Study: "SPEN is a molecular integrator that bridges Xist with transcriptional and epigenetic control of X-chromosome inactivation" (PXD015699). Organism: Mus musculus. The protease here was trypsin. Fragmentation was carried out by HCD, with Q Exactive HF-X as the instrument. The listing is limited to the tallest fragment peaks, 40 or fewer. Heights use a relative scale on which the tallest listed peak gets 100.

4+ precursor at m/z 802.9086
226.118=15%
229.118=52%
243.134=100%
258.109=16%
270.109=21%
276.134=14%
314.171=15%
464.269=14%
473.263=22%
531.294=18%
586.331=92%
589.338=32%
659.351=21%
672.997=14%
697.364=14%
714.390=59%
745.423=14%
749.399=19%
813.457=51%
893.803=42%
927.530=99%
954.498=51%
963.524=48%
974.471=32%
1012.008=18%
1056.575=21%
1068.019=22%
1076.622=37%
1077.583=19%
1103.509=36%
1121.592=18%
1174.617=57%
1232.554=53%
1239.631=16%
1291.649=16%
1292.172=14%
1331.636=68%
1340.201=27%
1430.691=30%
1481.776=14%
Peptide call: IEASEPSFPLHESILKVVEEEWQQIDR, good
Modified residues: none; Formula: C144H222N36O47; Monoisotopic mass: 3207.6088 Da; Precursor error: -1.1 ppm; Bonds covered: 12 of 26; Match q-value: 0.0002; Taxon: Mus musculus; Neutral mass: 3207.605 Da; Order taken from the database: I1-E2, S4-E5, S7-F8, P9-K16, E21-W22, Q24-R27
Annotated peaks:
ion	m/z
y4	531.294
y5	659.351
y7	974.471
y8	1103.509
y9	1232.554
y10	1331.636
y11	1430.691
y19++	1174.617
y21++	1291.649
y22++	1340.201
y22+++	893.803
b2	243.134
b3	314.171
y20-NH3++	1239.631
Probably mixed in: HIGNDIVTIIFQEPGALPFTPK, 3+, precursor 803.11. Ions: y5 589.338, b7 749.399, y9 927.530, b9 963.524, y10 1056.575